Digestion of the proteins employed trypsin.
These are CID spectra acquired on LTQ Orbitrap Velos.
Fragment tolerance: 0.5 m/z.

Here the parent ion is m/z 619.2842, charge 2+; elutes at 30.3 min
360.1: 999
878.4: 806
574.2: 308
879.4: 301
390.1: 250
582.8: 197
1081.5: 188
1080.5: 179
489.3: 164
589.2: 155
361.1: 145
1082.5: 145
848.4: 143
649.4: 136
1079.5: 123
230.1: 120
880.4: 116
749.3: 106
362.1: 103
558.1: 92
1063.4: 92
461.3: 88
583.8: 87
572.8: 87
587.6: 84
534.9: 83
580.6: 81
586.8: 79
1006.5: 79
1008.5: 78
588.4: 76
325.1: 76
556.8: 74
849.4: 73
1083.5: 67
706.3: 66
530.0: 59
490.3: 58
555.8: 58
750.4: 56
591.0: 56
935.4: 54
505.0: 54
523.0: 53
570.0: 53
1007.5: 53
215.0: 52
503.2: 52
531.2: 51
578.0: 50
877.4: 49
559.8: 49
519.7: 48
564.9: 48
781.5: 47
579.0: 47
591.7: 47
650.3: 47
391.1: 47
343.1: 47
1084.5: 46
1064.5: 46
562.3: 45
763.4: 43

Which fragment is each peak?
360.1 = y4; 589.2 = y7; 749.3 = y8; 848.4 = y9; 390.1 = b1; 489.3 = b2; 649.4 = b3; 706.3 = b4; 763.4 = b5; 878.4 = b6; 935.4 = b7; 1006.5 = b8; 1063.4 = b9; 343.1 = y4-NH3; 461.3 = a2; 361.1 = y4+i; 391.1 = b1+i; 490.3 = b2+i; 650.3 = b3+i; 750.4 = y8+i; 849.4 = y9+i; 879.4 = b6+i; 1007.5 = b8+i; 1064.5 = b9+i

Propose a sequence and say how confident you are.
[TMT6plex]-C[Carbamidomethyl]VC[Carbamidomethyl]GGDGAGR [0.99]

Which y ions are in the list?
y4, y7, y8 and y9.